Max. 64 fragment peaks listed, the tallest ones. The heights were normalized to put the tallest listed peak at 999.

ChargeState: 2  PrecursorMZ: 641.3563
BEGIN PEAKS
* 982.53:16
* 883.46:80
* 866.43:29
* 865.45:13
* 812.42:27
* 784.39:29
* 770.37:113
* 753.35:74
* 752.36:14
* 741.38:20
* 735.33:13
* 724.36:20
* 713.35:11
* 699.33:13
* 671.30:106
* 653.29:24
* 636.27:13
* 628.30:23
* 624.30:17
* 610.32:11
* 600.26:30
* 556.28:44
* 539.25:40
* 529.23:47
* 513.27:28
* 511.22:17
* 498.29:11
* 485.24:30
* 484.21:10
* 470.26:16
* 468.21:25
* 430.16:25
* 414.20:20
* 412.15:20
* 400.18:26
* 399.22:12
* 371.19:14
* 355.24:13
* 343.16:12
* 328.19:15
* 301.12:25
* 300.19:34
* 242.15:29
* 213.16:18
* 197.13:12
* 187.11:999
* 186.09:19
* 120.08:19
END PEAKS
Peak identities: y2 187.11, y3 300.19, b3 242.15, b4 371.19, b5 485.24, b6 556.28, b7 671.30, b8 770.37, b9 883.46, b10 982.53, b5-NH3 468.21, b6-NH3 539.25, b7-H2O 653.29, b8-H2O 752.36, b8-NH3 753.35, b9-H2O 865.45, b9-NH3 866.43, internal NA 186.09, internal VI 213.16, internal NAD 301.12, internal DVI 328.19, internal VEN 343.16, internal ADVI 399.22, internal NADV 400.18, internal AVEN 414.20, internal ENAD 430.16
Candidate: AAVENADVIVIPA
Estimated confidence: firm, 99%
Alternatives: -
Formula: C57H96N14O19 | Calculated mass: 1280.6976 Da | Precursor mass error: +0.3 ppm | Intensity explained: 82% | Cleavages seen: 9 of 12 | Source protein: Malate dehydrogenase, mitochondrial (mdh-2, O02640) | Position in protein: 92-104 | Taxon: Caenorhabditis elegans | Stretches of unproven order: A1-V3, P12-A13

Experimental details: The sample was sourced from Caenorhabditis elegans. Recorded for this sample: strain: syp-4::ha(ie29); gfp::cosa-1(meIs8); genotype: HA-tagged SYP-4, GFP-tagged COSA-1; material: meiotic nuclei from germline; time: young adult (48 hours after L1); medium: peptone-enriched nematode growth medium with E. coli OP50; treatment: bait: anti-HA antibody (SYP-4::HA); extract: anti-HA immunoprecipitation, in-gel digestion. Peptides were generated by digestion with chymotrypsin.